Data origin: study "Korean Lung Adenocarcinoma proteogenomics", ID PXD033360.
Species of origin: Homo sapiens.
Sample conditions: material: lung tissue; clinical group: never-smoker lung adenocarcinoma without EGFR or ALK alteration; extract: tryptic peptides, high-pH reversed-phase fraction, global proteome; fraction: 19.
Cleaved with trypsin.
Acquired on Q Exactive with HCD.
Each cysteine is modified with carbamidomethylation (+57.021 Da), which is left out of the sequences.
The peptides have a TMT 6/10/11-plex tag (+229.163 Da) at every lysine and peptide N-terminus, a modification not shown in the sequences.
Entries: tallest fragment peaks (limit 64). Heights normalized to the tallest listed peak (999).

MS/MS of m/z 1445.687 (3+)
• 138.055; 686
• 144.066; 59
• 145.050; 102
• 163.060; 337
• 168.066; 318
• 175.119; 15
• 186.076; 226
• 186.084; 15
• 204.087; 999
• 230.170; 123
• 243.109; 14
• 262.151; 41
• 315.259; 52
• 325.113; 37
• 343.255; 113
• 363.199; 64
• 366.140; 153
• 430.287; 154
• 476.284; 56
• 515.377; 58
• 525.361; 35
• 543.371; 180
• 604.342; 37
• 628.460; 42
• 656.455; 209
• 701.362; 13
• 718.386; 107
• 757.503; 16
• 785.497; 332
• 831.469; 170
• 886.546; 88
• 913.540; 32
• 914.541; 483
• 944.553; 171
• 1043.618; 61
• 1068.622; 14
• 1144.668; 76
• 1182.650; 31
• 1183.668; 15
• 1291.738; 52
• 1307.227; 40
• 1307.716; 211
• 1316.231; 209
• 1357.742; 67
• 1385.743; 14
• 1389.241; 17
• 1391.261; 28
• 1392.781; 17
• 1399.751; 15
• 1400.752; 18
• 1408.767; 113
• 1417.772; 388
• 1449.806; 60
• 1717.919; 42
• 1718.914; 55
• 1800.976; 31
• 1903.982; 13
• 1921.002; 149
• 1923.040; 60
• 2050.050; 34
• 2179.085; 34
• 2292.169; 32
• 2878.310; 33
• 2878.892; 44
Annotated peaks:
mz,ion
175.119,y1 +R
262.151,y2 +S
363.199,y3 +T
476.284,y4 +L
604.342,y5 +Q
718.386,y6 +N
831.469,y7 +L
944.553,y8 +I
1043.618,y9 +V
1144.668,y10 +T
1291.738,y11 +F
1392.781,y12 +T
1449.806,y13 +G
1717.919,y16 +PGN
343.255,b1 +L
430.287,b2 +S
543.371,b3 +L
656.455,b4 +L
785.497,b5 +E
914.541,b6 +E
1068.622,b8 +PG
1182.650,b9 +N
701.362,y6-NH3
525.361,b3-H2O
315.259,a1
515.377,a3
628.460,a4
757.503,a5
886.546,a6
138.055,HexNAc fragment
144.066,HexNAc fragment
168.066,HexNAc-2H2O
186.076,HexNAc-H2O
204.087,HexNAc
366.140,HexHexNAc
1316.231,Y0 2+
1417.772,Y1 2+
243.109,int NQ
230.170,intact tag
1718.914,y16 isotope
Interpretation: LSLLEEPGN[+1702.5813]GTFTVILNQLTSR via the M+1 peak
Certainty: highly likely, 90%
Explained intensity: 80%; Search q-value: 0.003; Species: Homo sapiens; Order not fixed by the main ion series: P7-G8